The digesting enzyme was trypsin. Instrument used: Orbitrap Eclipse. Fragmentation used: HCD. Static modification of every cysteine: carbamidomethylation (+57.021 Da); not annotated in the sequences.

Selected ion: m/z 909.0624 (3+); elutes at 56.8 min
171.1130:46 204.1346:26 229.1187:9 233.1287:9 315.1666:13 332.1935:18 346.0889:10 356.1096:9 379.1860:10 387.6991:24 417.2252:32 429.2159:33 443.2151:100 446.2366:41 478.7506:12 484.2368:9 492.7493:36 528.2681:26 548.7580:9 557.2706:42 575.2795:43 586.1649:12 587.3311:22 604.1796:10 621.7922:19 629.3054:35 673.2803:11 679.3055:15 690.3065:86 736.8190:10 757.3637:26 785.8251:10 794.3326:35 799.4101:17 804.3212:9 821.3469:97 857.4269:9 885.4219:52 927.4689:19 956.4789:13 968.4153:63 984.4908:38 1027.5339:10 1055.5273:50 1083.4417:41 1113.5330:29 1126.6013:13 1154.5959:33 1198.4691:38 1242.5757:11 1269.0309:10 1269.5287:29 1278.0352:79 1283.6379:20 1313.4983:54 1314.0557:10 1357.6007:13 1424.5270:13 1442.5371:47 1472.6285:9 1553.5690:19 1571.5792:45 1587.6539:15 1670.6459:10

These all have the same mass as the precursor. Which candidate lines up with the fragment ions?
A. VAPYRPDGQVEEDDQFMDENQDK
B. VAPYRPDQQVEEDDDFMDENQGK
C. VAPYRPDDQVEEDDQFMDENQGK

Answer: B (VAPYRPDQQVEEDDDFMDENQGK).

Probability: 99%
Fragment assignments: 821.3469 = y7, 690.3065 = y6, 1278.0352 = y21^2+, 968.4153 = y8, 1313.4983 = y11, 1055.5273 = b9, 1442.5371 = y12, 171.1130 = b2, 1571.5792 = y13, 575.2795 = y5, 557.2706 = y5-H2O, 1083.4417 = y9, 446.2366 = y4, 1198.4691 = y10, 629.3054 = int. PYRPD, 1154.5959 = b10, 417.2252 = int. PYR, 1269.5287 = y21-NH3^2+, 528.2681 = b9^2+, 204.1346 = y2, 757.3637 = int. PYRPDQ, 587.3311 = b5, 1283.6379 = b11, 927.4689 = b8, 1553.5690 = y13-H2O, 332.1935 = y3, 799.4101 = b7, 1424.5270 = y12-H2O, 315.1666 = y3-NH3, 1126.6013 = a10, 673.2803 = y6-NH3, 1670.6459 = y14, 1269.0309 = y21-H2O^2+, 1027.5339 = a9, 346.0889 = int. DDD, 804.3212 = y7-NH3, 229.1187 = int. VE